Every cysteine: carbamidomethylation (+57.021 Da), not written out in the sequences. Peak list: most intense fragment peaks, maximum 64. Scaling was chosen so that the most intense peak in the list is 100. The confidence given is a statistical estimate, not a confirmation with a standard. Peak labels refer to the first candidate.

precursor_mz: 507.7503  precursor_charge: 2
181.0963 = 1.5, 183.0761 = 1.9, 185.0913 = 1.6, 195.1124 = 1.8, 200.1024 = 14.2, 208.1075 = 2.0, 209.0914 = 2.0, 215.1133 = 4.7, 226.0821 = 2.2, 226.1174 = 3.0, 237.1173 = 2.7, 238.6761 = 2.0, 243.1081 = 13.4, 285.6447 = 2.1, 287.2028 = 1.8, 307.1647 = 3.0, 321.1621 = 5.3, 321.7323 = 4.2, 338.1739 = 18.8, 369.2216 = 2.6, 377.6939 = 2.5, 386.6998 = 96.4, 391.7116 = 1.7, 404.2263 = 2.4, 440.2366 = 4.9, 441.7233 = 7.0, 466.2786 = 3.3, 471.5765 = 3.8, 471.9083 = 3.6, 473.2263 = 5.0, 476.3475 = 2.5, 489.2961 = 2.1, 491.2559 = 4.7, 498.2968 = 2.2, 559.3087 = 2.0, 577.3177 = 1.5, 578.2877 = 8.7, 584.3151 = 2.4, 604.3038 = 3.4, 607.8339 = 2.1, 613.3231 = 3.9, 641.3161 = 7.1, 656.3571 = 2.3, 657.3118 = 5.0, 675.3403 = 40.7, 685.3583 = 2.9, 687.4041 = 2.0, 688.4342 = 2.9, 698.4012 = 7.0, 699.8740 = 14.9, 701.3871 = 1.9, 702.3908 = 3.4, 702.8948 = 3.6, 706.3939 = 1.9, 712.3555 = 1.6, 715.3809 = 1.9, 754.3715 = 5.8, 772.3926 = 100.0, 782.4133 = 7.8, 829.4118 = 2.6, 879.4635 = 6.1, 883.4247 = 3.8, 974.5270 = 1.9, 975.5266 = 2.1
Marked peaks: 404.2263 y4+ | 491.2559 y5+ | 578.2877 y6+ | 675.3403 y7+ | 338.1739 y7++ | 772.3926 y8+ | 386.6998 y8++ | 243.1081 b2+ | 377.6939 y8-H2O++ | 883.4247 y9-NH3+ | 441.7233 y9-H2O++ | 226.0821 b2-NH3+ | 215.1133 a2+ | 185.0913 PS internal | 195.1124 PP internal | 226.1174 QP internal
Assignment: [Carbamyl]-AQPPSSAASR
ID confidence: 99%
PTMs: carbamylation on the N-terminus | Calculated monoisotopic mass: 1013.4890 Da | Precursor error: -2.9 ppm | Protein match: Eukaryotic translation initiation factor 4 gamma 1 (EIF4G1, Q04637) | Precursor neutral mass: 1013.486 Da | Order taken from the database: A1-Q2, A7-R10

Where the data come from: The sample is from Homo sapiens. The sample: strain: BT-474; material: cultured breast cancer cells; extract: full proteome, hydrophilic strong anion exchange fractionation; fraction: 1. The protease here was trypsin. Fragmentation mode: HCD.